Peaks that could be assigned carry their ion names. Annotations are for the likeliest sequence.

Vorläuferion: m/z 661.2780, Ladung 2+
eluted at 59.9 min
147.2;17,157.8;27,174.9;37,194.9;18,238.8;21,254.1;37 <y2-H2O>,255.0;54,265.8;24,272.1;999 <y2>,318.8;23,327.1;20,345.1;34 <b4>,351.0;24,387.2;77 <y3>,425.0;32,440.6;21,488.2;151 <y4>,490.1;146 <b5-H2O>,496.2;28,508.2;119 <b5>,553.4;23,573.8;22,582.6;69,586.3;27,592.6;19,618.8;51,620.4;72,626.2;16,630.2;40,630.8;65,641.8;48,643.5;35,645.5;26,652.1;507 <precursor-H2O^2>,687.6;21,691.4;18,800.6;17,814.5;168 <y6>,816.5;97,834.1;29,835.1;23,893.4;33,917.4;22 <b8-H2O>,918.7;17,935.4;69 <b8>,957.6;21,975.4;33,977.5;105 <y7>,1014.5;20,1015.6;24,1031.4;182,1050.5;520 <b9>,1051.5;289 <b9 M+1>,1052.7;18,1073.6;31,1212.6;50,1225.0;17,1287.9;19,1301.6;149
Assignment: GTGEYYYTDPR
Match confidence: 99%
Not ruled out: nothing close
Modified residues: none
Calculated monoisotopic mass: 1320.5622 Da
Precursor error: -15.7 ppm
Intensity explained: 66%
Protein match: Pyruvate carboxyltransferase family protein (dnm_037070, A0A975GP93)
Position in protein: 281-291
Residues whose order the peaks leave open: G1-E4, P10-R11

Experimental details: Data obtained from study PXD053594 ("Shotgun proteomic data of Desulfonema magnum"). Source organism: Desulfonema magnum str. Montpellier. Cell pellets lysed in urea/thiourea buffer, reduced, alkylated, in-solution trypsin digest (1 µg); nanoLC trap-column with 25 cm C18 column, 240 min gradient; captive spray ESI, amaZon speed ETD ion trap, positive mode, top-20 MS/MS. Sample conditions: material: cells; medium: malate; extract: whole-cell lysate, in-solution tryptic digest (shotgun). The peptides result from digestion with trypsin. Note that the instrument was Bruker Daltonics amaZon series. MS2 resolution: low (0.5 m/z tolerance).